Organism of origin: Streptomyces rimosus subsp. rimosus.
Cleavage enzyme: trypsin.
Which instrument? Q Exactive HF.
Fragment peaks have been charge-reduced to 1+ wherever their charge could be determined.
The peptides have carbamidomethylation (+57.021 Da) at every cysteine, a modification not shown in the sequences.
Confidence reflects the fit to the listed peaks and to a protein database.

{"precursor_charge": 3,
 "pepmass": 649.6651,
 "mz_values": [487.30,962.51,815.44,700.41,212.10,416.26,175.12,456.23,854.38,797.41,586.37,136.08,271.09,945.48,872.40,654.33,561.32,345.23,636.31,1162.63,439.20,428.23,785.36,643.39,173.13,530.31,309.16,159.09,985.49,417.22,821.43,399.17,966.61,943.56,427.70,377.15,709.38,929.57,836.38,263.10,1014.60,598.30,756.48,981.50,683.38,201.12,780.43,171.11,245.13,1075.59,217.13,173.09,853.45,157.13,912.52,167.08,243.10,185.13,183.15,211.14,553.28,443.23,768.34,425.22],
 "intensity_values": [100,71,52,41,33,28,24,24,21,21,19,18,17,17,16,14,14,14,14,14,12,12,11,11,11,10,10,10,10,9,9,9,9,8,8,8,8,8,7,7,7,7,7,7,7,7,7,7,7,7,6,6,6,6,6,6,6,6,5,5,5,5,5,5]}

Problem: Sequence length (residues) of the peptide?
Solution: Length: 18 residues.

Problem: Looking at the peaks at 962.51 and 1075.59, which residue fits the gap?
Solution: Peak-to-peak difference 113.08; matches leucine or isoleucine (L/I), residue mass 113.08.

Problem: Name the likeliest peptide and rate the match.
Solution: PNPFPTMSIFDNVAAGLR (99%)

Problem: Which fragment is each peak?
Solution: 171.11 -> int(VA) | 173.13 -> int(SI-CO) | 175.12 -> y1 | 201.12 -> int(SI) | 212.10 -> b2 | 217.13 -> int(PF-CO) | 245.13 -> int(PF) | 263.10 -> int(FD) | 309.16 -> b3 | 345.23 -> y3 | 377.15 -> int(FDN) | 416.26 -> y4 | 439.20 -> b4-NH3 | 443.23 -> int(PFPT) | 456.23 -> b4 | 487.30 -> y5 | 553.28 -> b5 | 586.37 -> y6 | 636.31 -> b6-H2O | 654.33 -> b6 | 683.38 -> y7-NH3 | 700.41 -> y7 | 768.34 -> b7-NH3 | 785.36 -> b7 | 815.44 -> y8 | 872.40 -> b8 | 945.48 -> y9-NH3 | 962.51 -> y9 | 985.49 -> b9 | 1075.59 -> y10 | 1162.63 -> y11

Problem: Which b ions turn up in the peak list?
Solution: b2, b3, b4, b5, b6, b7, b8 and b9.

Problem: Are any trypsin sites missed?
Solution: None.

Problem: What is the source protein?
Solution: Phosphate import ATP-binding protein PstB (pstB, A0ABY3Z2T0), residues 94 to 111.

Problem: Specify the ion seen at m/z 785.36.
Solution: Peak at m/z 785.36, assigned b7: the first 7 residues (PNPFPTM), charge 1+.